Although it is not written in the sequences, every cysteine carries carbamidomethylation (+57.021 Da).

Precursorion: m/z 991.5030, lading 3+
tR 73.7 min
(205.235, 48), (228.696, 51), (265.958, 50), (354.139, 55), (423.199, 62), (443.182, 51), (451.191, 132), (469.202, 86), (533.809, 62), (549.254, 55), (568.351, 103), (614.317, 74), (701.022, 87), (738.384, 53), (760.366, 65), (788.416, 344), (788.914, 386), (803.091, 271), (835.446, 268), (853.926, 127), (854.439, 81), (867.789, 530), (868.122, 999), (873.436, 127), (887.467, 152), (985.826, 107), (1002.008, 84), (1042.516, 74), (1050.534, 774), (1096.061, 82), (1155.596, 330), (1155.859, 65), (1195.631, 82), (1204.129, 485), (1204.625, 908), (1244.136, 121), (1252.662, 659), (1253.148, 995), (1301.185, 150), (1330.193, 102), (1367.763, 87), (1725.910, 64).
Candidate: GEGAGPPPPLPPAQPGAEGGGDRGLGDRPAPK (prob. 90%)
PTMs: none
Calculated monoisotopic mass: 2971.4900 Da
Matched intensity: 47%
Backbone bonds with an ion: 10 of 31
Order not shown by the fragments: G1-G5, P12-Q14, P15-D22, R23-D27, R28-K32
Peaks accounted for:
(205.235, 48) "?", (228.696, 51) "?", (265.958, 50) "?", (354.139, 55) "b5-18", (423.199, 62) "?", (443.182, 51) "?", (451.191, 132) "b6-18", (469.202, 86) "b6", (533.809, 62) "y10^2", (549.254, 55) "?", (568.351, 103) "y5", (614.317, 74) "?", (701.022, 87) "?", (738.384, 53) "?", (760.366, 65) "b9", (788.416, 344) "?", (788.914, 386) "?", (803.091, 271) "?", (835.446, 268) "?", (853.926, 127) "y18^2", (854.439, 81) "?", (867.789, 530) "?", (868.122, 999) "?", (873.436, 127) "b10", (887.467, 152) "?", (985.826, 107) "prec-17^3", (1002.008, 84) "y21^2", (1042.516, 74) "?", (1050.534, 774) "y22^2", (1096.061, 82) "?", (1155.596, 330) "y24^2", (1155.859, 65) "?", (1195.631, 82) "y25-17^2", (1204.129, 485) "y25^2", (1204.625, 908) "y25^2 13C", (1244.136, 121) "y26-17^2", (1252.662, 659) "y26^2", (1253.148, 995) "?", (1301.185, 150) "y27^2", (1330.193, 102) "?", (1367.763, 87) "?", (1725.910, 64) "?".

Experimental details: Species listed for the study: Homo sapiens and Mus musculus. Digestion of the proteins employed trypsin. Instrument used: Q Exactive.